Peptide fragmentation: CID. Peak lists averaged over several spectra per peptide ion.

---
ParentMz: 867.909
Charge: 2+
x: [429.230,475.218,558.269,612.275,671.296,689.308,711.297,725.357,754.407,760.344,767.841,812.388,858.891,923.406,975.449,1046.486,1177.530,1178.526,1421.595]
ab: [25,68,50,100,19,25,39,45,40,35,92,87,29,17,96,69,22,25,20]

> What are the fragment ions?
475.218 [y4] | 612.275 [y5 +H] | 725.357 [y6 +I] | 812.388 [y7 +S] | 975.449 [y8 +Y] | 1046.486 [y9 +A] | 1177.530 [y10 +M] | 1421.595 [y12 +DE] | 711.297 [y12^2+] | 767.841 [y13^2+ +I] | 429.230 [b4] | 558.269 [b5 +E] | 689.308 [b6 +M] | 760.344 [b7 +A] | 923.406 [b8 +Y] | 671.296 [b6-H2O] | 858.891 [p-H2O^2+] | 1178.526 [y10 isotope]

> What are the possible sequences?
TVIDEMAYSIHGENR [99%]